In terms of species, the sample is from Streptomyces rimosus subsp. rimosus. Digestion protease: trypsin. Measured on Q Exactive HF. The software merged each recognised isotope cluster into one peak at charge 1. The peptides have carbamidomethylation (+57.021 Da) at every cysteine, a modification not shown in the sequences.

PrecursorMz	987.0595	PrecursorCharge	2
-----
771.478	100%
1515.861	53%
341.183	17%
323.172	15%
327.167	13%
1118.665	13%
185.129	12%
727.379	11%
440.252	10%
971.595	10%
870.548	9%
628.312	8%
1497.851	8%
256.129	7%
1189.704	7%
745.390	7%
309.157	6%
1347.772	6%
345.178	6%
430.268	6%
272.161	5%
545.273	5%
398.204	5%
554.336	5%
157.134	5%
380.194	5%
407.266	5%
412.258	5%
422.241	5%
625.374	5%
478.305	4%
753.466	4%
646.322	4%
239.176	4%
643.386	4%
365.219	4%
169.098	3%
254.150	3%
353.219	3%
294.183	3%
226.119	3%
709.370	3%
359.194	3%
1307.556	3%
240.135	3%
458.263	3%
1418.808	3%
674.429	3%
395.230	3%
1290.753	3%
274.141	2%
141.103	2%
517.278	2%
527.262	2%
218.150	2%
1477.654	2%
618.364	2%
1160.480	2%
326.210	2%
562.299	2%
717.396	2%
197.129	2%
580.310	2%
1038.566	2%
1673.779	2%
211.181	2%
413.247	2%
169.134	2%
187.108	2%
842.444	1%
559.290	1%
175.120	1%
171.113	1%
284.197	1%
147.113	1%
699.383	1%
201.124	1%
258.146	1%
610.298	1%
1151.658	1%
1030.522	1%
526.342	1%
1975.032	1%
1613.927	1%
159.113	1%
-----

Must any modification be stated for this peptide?
Nope.

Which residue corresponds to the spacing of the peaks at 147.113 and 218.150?
Gap: 71.037 | Match: alanine (A) | Residue mass: 71.037

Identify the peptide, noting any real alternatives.
ALSSVPAGTAFTVPPVLFAK
Probability: 0.99

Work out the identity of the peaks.
147.11: y1
218.15: y2
365.22: y3
478.31: y4
674.43: y6
771.48: y7
870.55: y8
971.60: y9
1118.67: y10
1189.70: y11
1290.75: y12
1347.77: y13
1418.81: y14
1515.86: y15
185.13: b2
272.16: b3
359.19: b4
458.26: b5
201.12: y2-NH3
1497.85: y15-H2O
254.15: b3-H2O
341.18: b4-H2O
440.25: b5-H2O
157.13: a2
430.27: a5
141.10: internal PA-CO
159.11: internal SV-CO
169.10: internal PA
169.13: internal VP-CO
187.11: internal SV
197.13: internal VP
226.12: internal PAG
256.13: internal SSV-H2O
274.14: internal SSV
294.18: internal VPP
327.17: internal PAGT
395.23: internal TVPP
398.20: internal PAGTA
407.27: internal PPVL
545.27: internal PAGTAF
554.34: internal PPVLF
625.37: internal PPVLFA

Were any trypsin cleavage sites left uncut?
No.

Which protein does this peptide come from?
Methionine--tRNA ligase (metG, A0ABY3Z3T8), residues 533 to 552.

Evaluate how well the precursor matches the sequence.
+0.6 ppm, based on a calculated m/z of 987.0590.

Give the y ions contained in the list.
y1, y2, y3, y4, y6, y7, y8, y9, y10, y11, y12, y13, y14 and y15.